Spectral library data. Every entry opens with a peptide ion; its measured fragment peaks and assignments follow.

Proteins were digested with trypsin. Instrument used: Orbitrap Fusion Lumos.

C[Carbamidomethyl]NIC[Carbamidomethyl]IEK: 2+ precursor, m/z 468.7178
(102.0008,68)
(102.0548,75) = immonium E
(110.0708,26)
(116.0162,190)
(117.0655,34)
(129.1020,345) = y1-H2O
(130.0861,348) = y1-NH3
(130.1038,24) = y1-H2O isotope
(131.1176,24)
(133.0428,953) = a1
(139.0499,74)
(141.1021,102)
(143.1171,20)
(144.0112,106)
(147.1126,561) = y1
(156.0765,57)
(161.0374,42)
(167.0448,46)
(169.0969,290)
(171.0217,58)
(171.1127,35)
(173.0918,29)
(173.1282,20)
(175.1182,35)
(178.0647,60)
(178.1914,27)
(183.1131,63)
(184.0714,170)
(200.1039,25)
(200.1393,53) = internal NI-CO
(213.0324,128)
(215.1383,33) = internal IE-CO
(222.1240,35)
(226.1181,55)
(228.1339,96) = internal NI
(229.0992,20)
(230.0589,540)
(240.1335,192)
(241.0258,33)
(243.1341,46) = internal IE
(246.1266,236) = internal IC[Carbamidomethyl]-CO
(247.0857,27) = a2
(258.0540,296) = b2-NH3
(258.1444,563) = y2-H2O
(260.1960,77)
(274.1212,394) = internal IC[Carbamidomethyl]
(275.0802,622) = b2
(276.1549,515) = y2
(297.1541,91)
(299.1715,74)
(326.1160,249)
(343.1424,198)
(353.2154,92)
(360.1696,94) = a3
(370.2074,117)
(371.1367,304) = b3-NH3
(372.2228,143)
(387.2062,82) = internal IC[Carbamidomethyl]I
(388.1639,511) = b3
(389.2385,461) = y3
(403.1637,187) = internal C[Carbamidomethyl]IE
(423.1328,51)
(440.1591,140)
(443.2585,53)
(451.2032,39)
(457.1828,99)
(459.7091,107) = prec-H2O 2+
(503.1741,33)
(516.2478,47) = internal IC[Carbamidomethyl]IE
(520.1983,33) = a4
(530.1789,60) = b4-H2O
(531.1664,110) = b4-NH3
(531.2608,71) = y4-H2O
(532.2474,72) = y4-NH3
(548.1949,104) = b4
(549.2681,999) = y4
(553.2402,25)
(559.2549,27)
(616.2526,23)
(620.3505,36)
(621.3497,36)
(644.2433,26)
(662.3532,795) = y5
(668.3718,198)
(672.3384,138)
(675.3660,25)
(676.3689,70)
(677.3694,135)
(678.3726,222)
(692.3372,62)
(742.3378,29)
(759.3699,205) = y6-NH3
(767.4415,28)
(772.3025,21)
(773.2949,30) = b6-NH3
(776.3958,443) = y6
(787.3627,227)
(791.4581,25)
(902.3755,46)
(919.4021,139)
ID confidence: almost certain, 99%

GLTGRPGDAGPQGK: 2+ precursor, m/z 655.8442
(115.0866,29)
(129.1020,47) = y1-H2O
(130.0863,24) = y1-NH3
(143.1176,86) = a2
(147.1123,33) = y1
(171.1123,34) = b2
(186.1238,40) = y2-H2O
(187.1074,12) = y2-NH3
(204.1340,146) = y2
(226.1177,42) = internal PQ
(255.1432,10)
(270.1429,11)
(272.1600,12) = b3
(283.1398,17) = internal GPQ
(298.1495,18)
(315.1688,24) = y3-NH3
(394.2044,25)
(412.2206,18) = y4-NH3
(429.2455,67) = y4
(441.7244,30) = b10 2+
(457.2884,14) = a5
(485.2822,77) = b5
(486.2670,39) = y5
(520.2676,14) = y11 2+
(534.2547,13)
(550.2540,12)
(557.3033,126) = y6
(584.2762,16)
(638.3338,15)
(638.8276,11)
(646.8401,26) = prec-H2O 2+
(647.3336,59) = prec-NH3 2+
(647.8273,36)
(682.3856,10)
(712.3398,19)
(754.3830,262) = b8
(809.3936,15)
(825.4244,50) = b9
(826.4061,125) = y9
(836.3924,12)
(854.4490,39) = a10
(864.4269,10) = b10-H2O
(882.4412,306) = b10
(979.4977,27) = b11
(996.5233,15)
(1022.5106,10)
(1039.5145,39)
(1079.5565,94) = a12
(1107.5516,135) = b12
(1123.5496,13) = y12-NH3
(1136.5865,11) = a13
(1140.5726,109) = y12
(1141.5612,13)
(1164.5782,49) = b13
(1182.5887,36)
(1310.6780,999) = prec
ID confidence: almost certain, 99%

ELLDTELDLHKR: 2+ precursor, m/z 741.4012
(102.0547,22) = a1
(110.0709,37) = immonium H
(119.0810,15)
(120.0804,32)
(129.0659,17)
(129.1019,21)
(133.0429,56)
(135.0386,22)
(141.0653,14)
(159.0911,18)
(170.1167,17)
(173.1284,43)
(175.1187,267) = y1
(178.1892,15)
(183.1127,30)
(189.0873,20) = internal DT-CO
(197.1283,121)
(199.0708,19) = internal DT-H2O
(199.1800,29) = internal LL-CO
(201.1229,40) = internal LD-CO
(203.1027,18) = internal TE-CO
(213.0860,15) = internal TE-H2O
(215.1387,692) = a2
(217.0815,46) = internal DT
(225.1229,114) = b2-H2O
(227.1748,17) = internal LL
(229.1179,115) = internal LD
(231.0970,46) = internal TE
(243.1335,404) = b2
(246.1257,38)
(248.1240,21)
(252.1340,45)
(266.1600,55) = internal HK
(303.2131,122) = y2
(310.2124,22)
(312.1549,37) = internal LDT-H2O
(328.1130,46) = internal DTE-H2O
(330.1656,40) = internal LDT
(338.2076,74) = b3-H2O
(342.2014,28) = internal LLD
(343.1428,63)
(345.1431,34)
(346.1267,29) = internal DTE
(361.1520,33)
(384.1865,31)
(401.2141,130)
(407.2291,31)
(423.2477,30) = y3-NH3
(440.2720,141) = y3
(441.2023,39)
(441.2637,35)
(453.2336,49) = b4-H2O
(459.2081,47) = internal LDTE
(471.2449,20) = b4
(515.2560,87)
(536.2637,22)
(536.3372,15)
(553.3561,451) = y4
(554.2789,72) = b5-H2O
(554.7880,37) = y9-H2O 2+
(572.2908,22) = b5
(574.2284,16)
(628.3370,27)
(629.3422,64)
(651.3617,25) = y5-NH3
(665.3071,17)
(668.3842,314) = y5
(683.3278,27) = b6-H2O
(687.3227,16)
(758.3813,56)
(764.4456,26) = y6-NH3
(781.4671,464) = y6
(824.3778,13)
(882.9144,23)
(892.4937,62) = y7-H2O
(893.4824,29) = y7-NH3
(910.5099,364) = y7
(912.5061,27)
(918.4156,24)
(919.4114,145)
(931.4477,14)
(952.4666,50)
(957.5231,21)
(993.5431,49) = y8-H2O
(1006.4455,494)
(1011.5563,769) = y8
(1065.5503,36)
(1108.5703,112) = y9-H2O
(1110.5554,29)
(1119.5360,123)
(1121.5319,66)
(1126.5825,999) = y9
(1221.6567,118) = y10-H2O
(1239.6678,660) = y10
(1280.5680,14)
(1281.5562,92)
(1352.7506,70) = y11
(1445.7677,59)
(1463.7820,197)
(1948.9075,23)
ID confidence: almost certain, 99%